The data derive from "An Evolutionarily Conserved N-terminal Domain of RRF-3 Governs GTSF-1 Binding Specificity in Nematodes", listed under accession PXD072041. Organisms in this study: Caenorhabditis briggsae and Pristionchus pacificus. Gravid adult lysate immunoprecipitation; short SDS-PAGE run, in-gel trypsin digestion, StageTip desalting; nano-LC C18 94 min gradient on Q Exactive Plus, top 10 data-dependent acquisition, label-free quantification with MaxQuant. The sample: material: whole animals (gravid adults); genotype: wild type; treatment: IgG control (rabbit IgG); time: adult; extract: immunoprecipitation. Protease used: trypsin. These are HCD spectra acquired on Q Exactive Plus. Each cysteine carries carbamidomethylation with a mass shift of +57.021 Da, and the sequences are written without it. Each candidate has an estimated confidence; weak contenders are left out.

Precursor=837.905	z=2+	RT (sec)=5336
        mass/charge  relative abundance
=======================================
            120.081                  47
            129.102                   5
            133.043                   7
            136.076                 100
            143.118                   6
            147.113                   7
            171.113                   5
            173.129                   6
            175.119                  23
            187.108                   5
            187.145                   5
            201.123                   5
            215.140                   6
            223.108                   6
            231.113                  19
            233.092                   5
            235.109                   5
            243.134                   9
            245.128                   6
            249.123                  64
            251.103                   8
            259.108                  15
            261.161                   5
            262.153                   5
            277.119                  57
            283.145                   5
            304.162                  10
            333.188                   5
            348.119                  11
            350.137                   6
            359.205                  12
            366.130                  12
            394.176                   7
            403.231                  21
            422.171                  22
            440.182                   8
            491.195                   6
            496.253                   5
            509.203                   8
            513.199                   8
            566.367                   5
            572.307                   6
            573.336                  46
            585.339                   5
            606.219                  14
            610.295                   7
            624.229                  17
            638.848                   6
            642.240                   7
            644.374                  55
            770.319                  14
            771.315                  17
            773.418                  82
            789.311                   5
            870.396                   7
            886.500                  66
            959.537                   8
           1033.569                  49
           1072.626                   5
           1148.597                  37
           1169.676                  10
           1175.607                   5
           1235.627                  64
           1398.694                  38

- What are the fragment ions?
  175.119 is y1, 304.162 is y2, 403.231 is y3, 573.336 is y5, 644.374 is y6, 773.418 is y7, 886.500 is y8, 1033.569 is y9, 1148.597 is y10, 1235.627 is y11, 1398.694 is y12, 277.119 is b2, 440.182 is b3, 642.240 is b5, 789.311 is b6, 259.108 is b2-H2O, 422.171 is b3-H2O, 509.203 is b4-H2O, 624.229 is b5-H2O, 249.123 is a2, 143.118 is int. GL-CO, 171.113 is int. GL, 215.140 is int. LE-CO, 223.108 is int. YS-CO, 233.092 is int. YS-H2O, 243.134 is int. LE, 251.103 is int. YS, 261.161 is int. FL, 348.119 is int. YSD-H2O, 350.137 is int. SDF, 366.130 is int. YSD, 513.199 is int. FYSD, 120.081 is imm F, 136.076 is imm Y

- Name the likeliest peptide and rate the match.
  1) EFYSDFLEAGLVER (99%)

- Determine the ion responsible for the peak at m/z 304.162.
  m/z 304.162 = y2; the last 2 residues (ER), charge 1+.

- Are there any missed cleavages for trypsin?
  None present.

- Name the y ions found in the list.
  y1, y2, y3, y5, y6, y7, y8, y9, y10, y11 and y12.

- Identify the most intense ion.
  m/z 136.076: imm Y, the immonium ion of tyrosine.